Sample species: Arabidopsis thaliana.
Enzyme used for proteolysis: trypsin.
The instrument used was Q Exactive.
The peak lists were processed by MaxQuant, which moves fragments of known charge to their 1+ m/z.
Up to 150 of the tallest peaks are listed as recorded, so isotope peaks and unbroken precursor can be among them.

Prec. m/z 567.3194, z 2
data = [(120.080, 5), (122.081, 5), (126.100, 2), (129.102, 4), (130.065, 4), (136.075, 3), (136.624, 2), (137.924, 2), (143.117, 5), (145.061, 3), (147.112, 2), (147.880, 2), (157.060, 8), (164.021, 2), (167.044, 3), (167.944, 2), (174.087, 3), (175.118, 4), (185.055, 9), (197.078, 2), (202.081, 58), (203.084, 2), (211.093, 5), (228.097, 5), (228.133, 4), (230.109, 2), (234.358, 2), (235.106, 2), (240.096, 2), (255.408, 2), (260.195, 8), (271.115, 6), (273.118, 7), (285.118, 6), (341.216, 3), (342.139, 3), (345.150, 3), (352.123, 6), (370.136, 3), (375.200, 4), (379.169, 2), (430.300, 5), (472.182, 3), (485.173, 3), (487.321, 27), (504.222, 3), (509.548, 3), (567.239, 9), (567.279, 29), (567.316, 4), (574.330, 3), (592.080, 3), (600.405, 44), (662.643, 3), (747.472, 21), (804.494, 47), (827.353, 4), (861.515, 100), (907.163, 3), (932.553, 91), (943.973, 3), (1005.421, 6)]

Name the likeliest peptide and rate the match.
  SNAGGFLGGLIK (confidence 0.99)

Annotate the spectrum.
y9 at 861.515; y10 at 932.553; b2 at 202.081; y8 at 804.494; y6 at 600.405; y5 at 487.321; y7 at 747.472; b2-NH3 at 185.055; y2 at 260.195; b3 at 273.118; immonium F at 120.080; y4 at 430.300; y1-H2O at 129.102; parent++ at 567.316; int LGG at 228.133; int GGFL at 375.200; a2 at 174.087; int LGGL at 341.216; b5-NH3 at 370.136; b2 isotope at 203.084; y1 at 147.112

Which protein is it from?
Phospholipid hydroperoxide glutathione peroxidase 1, chloroplastic (GPX1, P52032), residues 188 to 199; it is shared, with other genes numbering 1.

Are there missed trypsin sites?
Zero.